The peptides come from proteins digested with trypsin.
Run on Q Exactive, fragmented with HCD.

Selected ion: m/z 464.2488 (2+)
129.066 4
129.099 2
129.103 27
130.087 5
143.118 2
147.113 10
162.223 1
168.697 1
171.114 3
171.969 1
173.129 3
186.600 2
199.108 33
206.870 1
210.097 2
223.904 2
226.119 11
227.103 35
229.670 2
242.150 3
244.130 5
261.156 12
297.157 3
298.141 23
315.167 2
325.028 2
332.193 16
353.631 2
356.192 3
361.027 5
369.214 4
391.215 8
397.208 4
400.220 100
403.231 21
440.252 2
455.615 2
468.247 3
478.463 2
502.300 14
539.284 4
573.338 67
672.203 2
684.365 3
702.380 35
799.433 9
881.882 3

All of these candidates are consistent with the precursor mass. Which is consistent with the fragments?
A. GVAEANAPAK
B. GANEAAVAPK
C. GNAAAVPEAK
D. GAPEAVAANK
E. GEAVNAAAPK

GAPEAVAANK, choice D. The counts of b and y ions that match are 1 for A, 4 for B, 1 for C, 11 for D and 1 for E.

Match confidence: very high
Peaks accounted for: 129.066 (b(2)), 129.103 (y(1)-H2O), 130.087 (y(1)-NH3), 143.118 (int. AV-CO), 147.113 (y(1)), 171.114 (int. AV), 199.108 (int. PE-CO), 226.119 (b(3)), 227.103 (int. PE), 242.150 (int. AVA), 244.130 (y(2)-NH3), 261.156 (y(2)), 298.141 (int. APE), 315.167 (y(3)-NH3), 332.193 (y(3)), 356.192 (int. VAAN), 391.215 (y(8)-H2O++), 397.208 (int. PEAV), 400.220 (y(8)++), 403.231 (y(4)), 468.247 (int. PEAVA), 502.300 (y(5)), 539.284 (int. PEAVAA), 573.338 (y(6)), 684.365 (y(7)-H2O), 702.380 (y(7)), 799.433 (y(8))